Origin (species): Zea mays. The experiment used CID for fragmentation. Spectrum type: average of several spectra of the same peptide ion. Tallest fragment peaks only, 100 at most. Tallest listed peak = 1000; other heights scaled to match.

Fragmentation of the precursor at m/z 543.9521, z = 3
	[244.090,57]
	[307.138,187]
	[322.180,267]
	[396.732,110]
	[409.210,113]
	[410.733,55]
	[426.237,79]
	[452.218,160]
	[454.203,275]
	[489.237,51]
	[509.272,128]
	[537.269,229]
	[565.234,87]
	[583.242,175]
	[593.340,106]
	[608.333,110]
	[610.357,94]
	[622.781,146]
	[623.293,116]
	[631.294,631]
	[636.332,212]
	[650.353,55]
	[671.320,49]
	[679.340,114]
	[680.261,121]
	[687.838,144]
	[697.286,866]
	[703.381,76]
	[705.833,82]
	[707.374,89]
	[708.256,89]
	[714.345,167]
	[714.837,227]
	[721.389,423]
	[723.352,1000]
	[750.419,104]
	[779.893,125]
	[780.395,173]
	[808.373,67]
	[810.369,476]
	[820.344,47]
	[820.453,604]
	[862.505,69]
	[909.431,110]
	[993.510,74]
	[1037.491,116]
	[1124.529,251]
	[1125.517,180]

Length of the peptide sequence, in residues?
Number of residues: 14.

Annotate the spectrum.
307.138 y2, 454.203 y3, 583.242 y4, 697.286 y5, 810.369 y6, 909.431 y7, 1037.491 y8, 1124.529 y9, 631.294 y10²⁺, 687.838 y11²⁺, 723.352 y12²⁺, 779.893 y13²⁺, 593.340 b6, 721.389 b7, 820.453 b8, 410.733 b8²⁺, 565.234 y4-H2O, 680.261 y5-NH3, 622.781 y10-NH3²⁺, 714.345 y12-H2O²⁺, 714.837 y12-NH3²⁺, 703.381 b7-H2O, 244.090 NE internal, 322.180 ALH internal, 409.210 ALHS internal, 452.218 HSQV internal, 623.293 y10-NH3²⁺+i, 780.395 y13²⁺+i, 1125.517 y9+i

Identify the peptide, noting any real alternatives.
AIALHSQVINEFC[Carbamidomethyl]K
Assignment confidence: almost certain, 99%